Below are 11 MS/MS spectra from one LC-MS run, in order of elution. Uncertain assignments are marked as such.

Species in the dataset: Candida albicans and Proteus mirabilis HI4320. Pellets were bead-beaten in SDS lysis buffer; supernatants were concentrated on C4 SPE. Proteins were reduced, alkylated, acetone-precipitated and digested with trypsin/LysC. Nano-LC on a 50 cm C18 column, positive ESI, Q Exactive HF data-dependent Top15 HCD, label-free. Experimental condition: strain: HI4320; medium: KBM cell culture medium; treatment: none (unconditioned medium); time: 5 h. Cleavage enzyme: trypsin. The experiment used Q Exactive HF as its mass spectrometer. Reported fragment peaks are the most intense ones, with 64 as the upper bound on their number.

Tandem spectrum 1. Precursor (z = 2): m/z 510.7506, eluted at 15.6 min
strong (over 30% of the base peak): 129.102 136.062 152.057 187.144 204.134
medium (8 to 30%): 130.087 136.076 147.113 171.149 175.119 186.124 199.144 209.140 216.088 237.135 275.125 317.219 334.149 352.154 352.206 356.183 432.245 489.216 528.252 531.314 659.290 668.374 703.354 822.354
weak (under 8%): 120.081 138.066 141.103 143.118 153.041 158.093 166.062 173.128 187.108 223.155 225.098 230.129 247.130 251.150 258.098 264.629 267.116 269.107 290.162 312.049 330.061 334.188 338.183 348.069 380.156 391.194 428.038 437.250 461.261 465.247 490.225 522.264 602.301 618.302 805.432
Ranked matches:
* VVYMHSER - confident
Theoretical neutral mass: 1019.4859 Da | Share of listed intensity explained: 18% | Bond coverage: 5 of 7 | Measured neutral mass: 1019.487 Da | Stretches of unproven order: S6-E7
Interpreted peaks: y(1) = 175.12 | y(3) = 391.19 | y(4) = 528.25 | y(4)^2 = 264.63 | y(5) = 659.29 | y(6) = 822.35 | b(2) = 199.14 | y(1)-NH3 = 158.09 | a(2) = 171.15 | immonium Y = 136.08

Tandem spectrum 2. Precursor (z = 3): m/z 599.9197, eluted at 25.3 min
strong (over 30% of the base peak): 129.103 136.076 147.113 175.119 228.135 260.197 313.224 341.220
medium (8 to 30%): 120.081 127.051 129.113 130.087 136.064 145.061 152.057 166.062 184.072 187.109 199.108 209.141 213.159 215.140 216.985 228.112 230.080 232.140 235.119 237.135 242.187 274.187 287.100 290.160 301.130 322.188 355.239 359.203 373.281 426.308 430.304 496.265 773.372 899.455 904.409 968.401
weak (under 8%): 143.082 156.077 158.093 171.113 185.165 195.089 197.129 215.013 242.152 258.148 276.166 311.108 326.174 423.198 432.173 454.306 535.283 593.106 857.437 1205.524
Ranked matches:
* GSGNDVYHMNYHM[Oxidation]TR - leaning
* GSGNDVYHM[Oxidation]NYHMTR - doubtful
Measured neutral mass: 1796.737 Da
Interpreted peaks (first sequence): y(1) = 175.12 | y(2) = 276.17 | y(3) = 423.20 | y(7) = 968.40 | b(2) = 145.06 | y(1)-NH3 = 158.09 | y(3)-CH4SO = 359.20 | y(4)-CH4SO = 496.27 | y(6)-CH4SO = 773.37 | y(7)-CH4SO = 904.41 | b(2)-H2O = 127.05 | b(3)-H2O = 184.07 | immonium R = 129.11 | immonium Y = 136.08

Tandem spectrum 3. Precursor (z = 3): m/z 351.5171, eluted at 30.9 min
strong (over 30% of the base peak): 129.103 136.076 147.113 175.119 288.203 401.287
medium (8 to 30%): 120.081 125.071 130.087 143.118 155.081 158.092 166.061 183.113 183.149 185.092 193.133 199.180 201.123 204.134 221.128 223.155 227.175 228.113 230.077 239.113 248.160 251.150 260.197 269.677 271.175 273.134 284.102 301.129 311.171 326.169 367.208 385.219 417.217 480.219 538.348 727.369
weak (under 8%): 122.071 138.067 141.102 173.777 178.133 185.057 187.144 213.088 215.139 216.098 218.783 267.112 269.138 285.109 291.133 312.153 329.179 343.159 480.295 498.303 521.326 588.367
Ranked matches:
* DPLDNLHTK - confident
Theoretical neutral mass: 1051.5298 Da | Share of listed intensity explained: 19% | Bond coverage: 6 of 8 | Measured neutral mass: 1051.529 Da | Stretches of unproven order: D1-P2, D4-N5
Interpreted peaks: y(1) = 147.11 | y(2) = 248.16 | y(3) = 385.22 | y(4) = 498.30 | y(6) = 727.37 | b(2) = 213.09 | b(3) = 326.17 | y(1)-H2O = 129.10 | y(1)-NH3 = 130.09 | y(3)-H2O = 367.21 | y(4)-H2O = 480.30 | a(2) = 185.09

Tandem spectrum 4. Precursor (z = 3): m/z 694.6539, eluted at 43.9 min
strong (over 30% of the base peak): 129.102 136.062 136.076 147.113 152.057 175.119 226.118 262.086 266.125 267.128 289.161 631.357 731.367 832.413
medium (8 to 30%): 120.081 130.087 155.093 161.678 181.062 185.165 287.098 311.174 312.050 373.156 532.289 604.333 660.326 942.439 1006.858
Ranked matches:
* NM[Oxidation]IDKDEYPQTAEIENR - fairly confident
Theoretical neutral mass: 2080.9371 Da | Share of listed intensity explained: 31% | Bond coverage: 6 of 16 | Measured neutral mass: 2080.940 Da | Stretches of unproven order: N1-M2, I3-Q10, E13-E15
Interpreted peaks: y(1) = 175.12 | y(2) = 289.16 | y(5) = 660.33 | y(6) = 731.37 | y(7) = 832.41 | b(2) = 262.09 | immonium Y = 136.08

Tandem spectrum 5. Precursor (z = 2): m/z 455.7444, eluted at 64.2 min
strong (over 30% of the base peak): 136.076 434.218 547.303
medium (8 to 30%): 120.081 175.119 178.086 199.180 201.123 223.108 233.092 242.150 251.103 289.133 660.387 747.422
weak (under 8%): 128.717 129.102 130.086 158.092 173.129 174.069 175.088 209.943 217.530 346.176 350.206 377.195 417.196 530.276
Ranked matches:
* YSLLGAMR - confident
Theoretical neutral mass: 909.4742 Da | Share of listed intensity explained: 84% | Bond coverage: 6 of 7 | Measured neutral mass: 909.474 Da | Stretches of unproven order: A6-M7
Interpreted peaks: y(1) = 175.12 | y(3) = 377.20 | y(4) = 434.22 | y(5) = 547.30 | y(6) = 660.39 | y(7) = 747.42 | b(2) = 251.10 | y(1)-NH3 = 158.09 | y(2)-NH3 = 289.13 | y(4)-NH3 = 417.20 | y(5)-NH3 = 530.28 | b(2)-H2O = 233.09 | b(3)-H2O = 346.18 | a(2) = 223.11 | internal-SL-CO = 173.13 | internal-SL = 201.12 | internal-LGA = 242.15 | immonium Y = 136.08

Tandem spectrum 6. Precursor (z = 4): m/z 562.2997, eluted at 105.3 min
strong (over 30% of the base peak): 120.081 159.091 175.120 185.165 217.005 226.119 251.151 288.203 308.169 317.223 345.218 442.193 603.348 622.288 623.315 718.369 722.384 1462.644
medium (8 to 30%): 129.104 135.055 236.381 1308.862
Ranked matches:
* LHGVTDVILVDTAGHDSVELR - fairly confident
Theoretical neutral mass: 2245.1703 Da | Share of listed intensity explained: 40% | Bond coverage: 8 of 20 | Measured neutral mass: 2245.170 Da | Stretches of unproven order: L1-H2, V4-D6, I8-H15, S17-E19
Interpreted peaks: y(1) = 175.12 | y(2) = 288.20 | y(5) = 603.35 | y(6) = 718.37 | b(2) = 251.15 | b(3) = 308.17 | b(6) = 623.32 | b(7) = 722.38

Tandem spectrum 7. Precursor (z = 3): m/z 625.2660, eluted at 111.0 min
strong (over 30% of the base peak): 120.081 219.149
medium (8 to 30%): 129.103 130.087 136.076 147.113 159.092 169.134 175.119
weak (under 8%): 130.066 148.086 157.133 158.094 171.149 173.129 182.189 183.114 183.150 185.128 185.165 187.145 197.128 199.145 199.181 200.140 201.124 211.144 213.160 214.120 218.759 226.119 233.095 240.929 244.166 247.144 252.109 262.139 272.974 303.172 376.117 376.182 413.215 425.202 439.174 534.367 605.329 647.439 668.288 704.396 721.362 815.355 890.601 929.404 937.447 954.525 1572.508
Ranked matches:
* FVMEDWHNFGADYDK - confident
Theoretical neutral mass: 1872.7777 Da | Share of listed intensity explained: 58% | Bond coverage: 7 of 14 | Measured neutral mass: 1872.776 Da | Stretches of unproven order: F1-V2, M3-H7, G10-D12
Interpreted peaks: y(1) = 147.11 | y(2) = 262.14 | y(3) = 425.20 | y(6) = 668.29 | y(7) = 815.36 | y(8) = 929.40 | b(2) = 247.14 | y(1)-H2O = 129.10 | y(1)-NH3 = 130.09 | a(2) = 219.15 | internal-HN = 252.11 | internal-MED = 376.12 | internal-DWH = 439.17 | immonium F = 120.08 | immonium Y = 136.08 | immonium W = 159.09

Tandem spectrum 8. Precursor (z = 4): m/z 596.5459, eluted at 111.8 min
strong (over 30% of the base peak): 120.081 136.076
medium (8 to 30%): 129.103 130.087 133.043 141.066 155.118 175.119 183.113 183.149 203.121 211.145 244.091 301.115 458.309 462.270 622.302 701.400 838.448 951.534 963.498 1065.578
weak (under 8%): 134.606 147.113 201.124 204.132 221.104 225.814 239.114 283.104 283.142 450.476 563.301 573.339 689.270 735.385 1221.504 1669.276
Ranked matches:
* QGDC[Carbamidomethyl]VFYPLTHNLHQDGILR - fairly confident
Theoretical neutral mass: 2382.1539 Da | Share of listed intensity explained: 65% | Bond coverage: 8 of 19 | Measured neutral mass: 2382.154 Da | Stretches of unproven order: Q1-D3, C4-H11, G17-L19
Interpreted peaks: y(1) = 175.12 | y(4) = 458.31 | y(5) = 573.34 | y(6) = 701.40 | y(7) = 838.45 | y(8) = 951.53 | y(9) = 1065.58 | b(3) = 301.12 | b(3)-H2O = 283.10 | b(6)-H2O = 689.27 | internal-PL-CO = 183.15 | internal-PL = 211.15 | internal-TH-H2O = 221.10 | internal-TH = 239.11 | internal-QD = 244.09 | immonium F = 120.08 | immonium C(cam) = 133.04 | immonium Y = 136.08

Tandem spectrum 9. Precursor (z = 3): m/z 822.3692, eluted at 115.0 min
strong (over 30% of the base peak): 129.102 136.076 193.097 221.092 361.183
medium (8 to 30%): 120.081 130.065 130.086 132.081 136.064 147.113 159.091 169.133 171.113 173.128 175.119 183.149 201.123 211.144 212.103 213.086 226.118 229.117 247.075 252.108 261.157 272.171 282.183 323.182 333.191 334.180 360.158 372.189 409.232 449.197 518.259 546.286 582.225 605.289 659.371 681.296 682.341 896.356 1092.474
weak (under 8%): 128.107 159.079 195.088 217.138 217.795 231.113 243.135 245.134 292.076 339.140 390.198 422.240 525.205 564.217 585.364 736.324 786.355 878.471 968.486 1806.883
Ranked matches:
* GYLDMIVGGHSQDPVC[Carbamidomethyl]MSQENK - confident
Theoretical neutral mass: 2464.0821 Da | Share of listed intensity explained: 54% | Bond coverage: 11 of 21 | Measured neutral mass: 2464.086 Da | Stretches of unproven order: G1-Y2, M5-D13, P14-V15
Interpreted peaks: y(1) = 147.11 | y(2) = 261.16 | y(3) = 390.20 | y(4) = 518.26 | y(5) = 605.29 | y(6) = 736.32 | y(7) = 896.36 | y(9) = 1092.47 | b(2) = 221.09 | b(3) = 334.18 | b(4) = 449.20 | y(1)-H2O = 129.10 | y(1)-NH3 = 130.09 | y(3)-H2O = 372.19 | y(6)-NH3^2 = 360.16 | a(2) = 193.10 | internal-GH = 195.09 | internal-LD-CO = 201.12 | internal-DP = 213.09 | internal-MI-CO = 217.14 | internal-LD = 229.12 | internal-MI = 245.13 | internal-DM = 247.08 | internal-GGH = 252.11 | internal-C[Carbamidomethyl]M = 292.08 | internal-GGHS = 339.14 | immonium Y = 136.08

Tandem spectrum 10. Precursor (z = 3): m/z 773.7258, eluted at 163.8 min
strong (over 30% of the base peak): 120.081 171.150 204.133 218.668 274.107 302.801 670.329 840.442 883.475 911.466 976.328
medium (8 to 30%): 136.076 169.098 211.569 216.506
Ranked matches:
* MRPGDILGALTGDLGFSGEDIGK - tentative
Measured neutral mass: 2318.156 Da
Interpreted peaks: y(2) = 204.13 | b(6) = 670.33 | b(8) = 840.44 | b(9) = 911.47 | immonium F = 120.08

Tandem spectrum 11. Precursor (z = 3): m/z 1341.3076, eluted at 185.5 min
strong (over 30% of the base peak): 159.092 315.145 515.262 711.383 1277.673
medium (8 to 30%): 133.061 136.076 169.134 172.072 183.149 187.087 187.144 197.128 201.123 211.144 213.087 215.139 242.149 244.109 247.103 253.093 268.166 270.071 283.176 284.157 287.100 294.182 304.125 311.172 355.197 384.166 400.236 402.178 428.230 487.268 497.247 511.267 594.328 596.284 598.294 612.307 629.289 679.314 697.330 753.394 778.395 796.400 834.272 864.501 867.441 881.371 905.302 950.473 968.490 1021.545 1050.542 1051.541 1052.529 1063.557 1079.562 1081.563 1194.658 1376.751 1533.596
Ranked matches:
* AGWISPVPGGVGPMTVATLIQNTLQAC[Carbamidomethyl]EEYHDPDIGNN - fairly confident
Theoretical neutral mass: 4020.8986 Da | Share of listed intensity explained: 43% | Bond coverage: 12 of 37 | Measured neutral mass: 4020.901 Da | Stretches of unproven order: A1-W3, P8-V11, G12-Q25, A26-Y30, H31-D32, P33-I35
Interpreted peaks: y(1) = 133.06 | y(2) = 247.10 | y(3) = 304.13 | y(6) = 629.29 | y(8) = 881.37 | y(13) = 1533.60 | b(3) = 315.15 | b(4) = 428.23 | b(5) = 515.26 | b(6) = 612.31 | b(7) = 711.38 | b(11) = 1021.55 | y(3)-NH3 = 287.10 | b(5)-H2O = 497.25 | a(4) = 400.24 | a(5) = 487.27 | internal-PVP = 294.18 | internal-VPGG = 311.17 | immonium Y = 136.08 | immonium W = 159.09